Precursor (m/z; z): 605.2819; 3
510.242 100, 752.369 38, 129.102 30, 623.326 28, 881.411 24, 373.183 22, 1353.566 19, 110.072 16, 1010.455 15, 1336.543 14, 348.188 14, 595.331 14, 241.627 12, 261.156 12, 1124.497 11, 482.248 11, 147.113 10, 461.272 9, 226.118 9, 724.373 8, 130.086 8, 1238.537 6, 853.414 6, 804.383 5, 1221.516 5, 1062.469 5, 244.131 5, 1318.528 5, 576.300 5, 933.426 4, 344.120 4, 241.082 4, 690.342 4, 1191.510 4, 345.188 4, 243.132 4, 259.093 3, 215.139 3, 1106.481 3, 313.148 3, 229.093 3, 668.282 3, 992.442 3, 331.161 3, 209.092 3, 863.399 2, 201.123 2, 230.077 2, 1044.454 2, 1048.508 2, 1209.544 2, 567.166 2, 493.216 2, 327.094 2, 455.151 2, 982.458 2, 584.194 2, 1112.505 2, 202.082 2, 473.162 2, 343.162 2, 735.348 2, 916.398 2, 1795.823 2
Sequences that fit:
* RSEHLEEENNDLSNK | confident, 99%
Modifications: none
Elemental formula: C72H116N24O31
Error: +0.0 ppm
Bonds covered: 12 of 14
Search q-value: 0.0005
Order not fixed by the main ion series: R1-E3
Explained peaks:
m/z 110.072: immonium H
m/z 129.102: y1-H2O
m/z 130.086: y1-NH3
m/z 147.113: y1
m/z 201.123: int(LS)
m/z 202.082: int(SN)
m/z 215.139: int(LE-CO)
m/z 229.093: int(NN)
m/z 230.077: int(ND)
m/z 241.082: int(EE-H2O)
m/z 243.132: int(LE)
m/z 244.131: y2-NH3
m/z 259.093: int(EE)
m/z 261.156: y2
m/z 331.161: y3-NH3
m/z 343.162: int(NDL)
m/z 344.120: int(NND)
m/z 345.188: a3
m/z 348.188: y3
m/z 373.183: b3
m/z 461.272: y4
m/z 473.162: int(ENND)
m/z 482.248: a4
m/z 493.216: b4-NH3
m/z 510.242: b4
m/z 576.300: y5
m/z 595.331: a5
m/z 623.326: b5
m/z 668.282: b11-H2O++
m/z 690.342: y6
m/z 724.373: a6
m/z 735.348: b6-NH3
m/z 752.369: b6
m/z 804.383: y7
m/z 853.414: a7
m/z 863.399: b7-H2O
m/z 881.411: b7
m/z 916.398: y8-NH3
m/z 933.426: y8
m/z 982.458: a8
m/z 992.442: b8-H2O
m/z 1010.455: b8
m/z 1044.454: y9-H2O
m/z 1062.469: y9
m/z 1106.481: b9-H2O
m/z 1124.497: b9
m/z 1191.510: y10
m/z 1221.516: b10-NH3
m/z 1238.537: b10
m/z 1336.543: b11-NH3
m/z 1353.566: b11

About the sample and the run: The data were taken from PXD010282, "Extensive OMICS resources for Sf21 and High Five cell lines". Organisms in this study: Spodoptera frugiperda and Trichoplusia ni. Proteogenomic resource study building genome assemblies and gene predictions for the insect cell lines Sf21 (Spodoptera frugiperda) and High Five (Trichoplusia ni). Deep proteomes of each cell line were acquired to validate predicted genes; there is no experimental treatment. Sample details: strain: Sf21; material: cells; extract: tryptic peptides, high pH reversed-phase prefractionated; method: MaxQuant Andromeda peak list, HCD FTMS. Enzyme used for proteolysis: trypsin. Fragment peaks have been charge-reduced to 1+ wherever their charge could be determined.